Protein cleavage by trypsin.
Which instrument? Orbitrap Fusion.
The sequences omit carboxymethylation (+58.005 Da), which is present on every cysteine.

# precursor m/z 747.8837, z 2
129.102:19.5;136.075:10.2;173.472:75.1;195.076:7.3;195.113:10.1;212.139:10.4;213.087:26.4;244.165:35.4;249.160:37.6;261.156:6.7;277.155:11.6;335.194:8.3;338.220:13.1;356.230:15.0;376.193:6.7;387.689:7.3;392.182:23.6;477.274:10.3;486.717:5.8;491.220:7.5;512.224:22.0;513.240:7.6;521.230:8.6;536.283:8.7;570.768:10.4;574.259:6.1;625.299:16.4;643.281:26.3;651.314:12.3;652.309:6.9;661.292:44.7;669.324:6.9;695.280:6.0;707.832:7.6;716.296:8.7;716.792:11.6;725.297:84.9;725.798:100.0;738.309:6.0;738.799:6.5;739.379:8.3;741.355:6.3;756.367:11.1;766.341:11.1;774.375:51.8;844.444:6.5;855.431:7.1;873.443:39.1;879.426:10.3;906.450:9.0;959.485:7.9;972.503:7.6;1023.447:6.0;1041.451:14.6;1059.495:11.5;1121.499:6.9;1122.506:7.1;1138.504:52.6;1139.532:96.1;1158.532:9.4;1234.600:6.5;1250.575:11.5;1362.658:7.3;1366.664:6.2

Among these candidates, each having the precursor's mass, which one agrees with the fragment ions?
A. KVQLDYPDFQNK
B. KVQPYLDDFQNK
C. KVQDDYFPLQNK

KVQPYLDDFQNK, labeled B.

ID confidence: 99%
Peak identities: 129.102 -> y1-H2O | 136.075 -> immonium Y | 261.156 -> y2 | 338.220 -> b3-H2O | 356.230 -> b3 | 392.182 -> int. YLD | 513.240 -> y8-NH3++ | 536.283 -> y4 | 625.299 -> y10-H2O++ | 651.314 -> y5 | 739.379 -> precursor-NH3++ | 766.341 -> y6 | 844.444 -> b7 | 879.426 -> y7 | 959.485 -> b8 | 1122.506 -> y9-NH3 | 1139.532 -> y9 | 1234.600 -> b10 | 1250.575 -> y10-NH3 | 1366.664 -> y11